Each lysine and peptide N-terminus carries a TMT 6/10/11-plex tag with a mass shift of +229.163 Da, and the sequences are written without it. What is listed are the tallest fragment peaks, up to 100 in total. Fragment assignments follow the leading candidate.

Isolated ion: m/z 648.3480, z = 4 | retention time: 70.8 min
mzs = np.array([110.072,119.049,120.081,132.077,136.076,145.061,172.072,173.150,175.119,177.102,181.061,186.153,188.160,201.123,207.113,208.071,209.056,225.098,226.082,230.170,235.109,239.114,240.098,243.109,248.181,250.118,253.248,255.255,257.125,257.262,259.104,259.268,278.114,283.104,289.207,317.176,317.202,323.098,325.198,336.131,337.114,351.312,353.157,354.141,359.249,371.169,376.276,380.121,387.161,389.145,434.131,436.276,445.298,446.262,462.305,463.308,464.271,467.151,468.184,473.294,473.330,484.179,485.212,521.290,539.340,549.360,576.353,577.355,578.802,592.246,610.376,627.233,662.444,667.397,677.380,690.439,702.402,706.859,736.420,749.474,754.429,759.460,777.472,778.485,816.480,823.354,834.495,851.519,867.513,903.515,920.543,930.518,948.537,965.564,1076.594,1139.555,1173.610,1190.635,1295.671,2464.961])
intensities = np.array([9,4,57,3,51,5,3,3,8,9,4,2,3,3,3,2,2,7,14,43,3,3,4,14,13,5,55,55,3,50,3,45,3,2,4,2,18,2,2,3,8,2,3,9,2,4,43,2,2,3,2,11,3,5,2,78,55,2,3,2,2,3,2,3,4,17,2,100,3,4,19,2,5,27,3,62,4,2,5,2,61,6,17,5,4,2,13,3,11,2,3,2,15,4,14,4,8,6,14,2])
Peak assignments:
imm(F): 120.081
imm(Y): 136.076
int SG: 145.061
int GN: 172.072
int LS: 201.123
int FS-28: 207.113
intact tag: 230.170
int FS: 235.109
int NQ: 243.109
int NY-28: 250.118
int QQ: 257.125
int SGN: 259.104
int NY: 278.114
a_1: 289.207
b_1: 317.202
y_4-18^2: 325.198
y_1-17: 359.249
int QNQ: 371.169
y_1: 376.276
int SGNQ: 387.161
a_2: 436.276
y_2-18: 445.298
b_2-18: 446.262
y_2: 463.308
b_2: 464.271
int NQNQ: 485.212
a_3: 549.360
b_3: 577.355
y_3: 610.376
a_4: 662.444
y_4: 667.397
b_4: 690.439
y_5-18: 736.420
a_5: 749.474
y_5: 754.429
b_5-18: 759.460
b_5: 777.472
b_6-18: 816.480
b_6: 834.495
y_6: 867.513
a_7: 920.543
b_7-18: 930.518
b_7: 948.537
b_8: 1076.594
b_9-17: 1173.610
b_9: 1190.635
Possible peptides:
* SFLLSGNQNQQNYLSGFSK: very strong
Modified residues: only the fixed ones
Precursor mass error: +1.4 ppm
Explained intensity: 67%
Bonds covered: 15 of 18
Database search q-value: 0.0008
Neutral mass: 2589.363 Da
Cleavage: one end was not made by the enzyme
Residues the ladder does not order: Q10-Y13

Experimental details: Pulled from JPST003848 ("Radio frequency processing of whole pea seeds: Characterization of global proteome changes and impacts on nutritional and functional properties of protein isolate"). The biological material was derived from Lathyrus oleraceus subsp. oleraceus. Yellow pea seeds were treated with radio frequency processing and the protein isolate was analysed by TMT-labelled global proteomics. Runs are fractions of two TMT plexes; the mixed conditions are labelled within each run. Experimental condition: material: seed protein isolate. Enzyme: trypsin. Analysis was carried out on Q Exactive.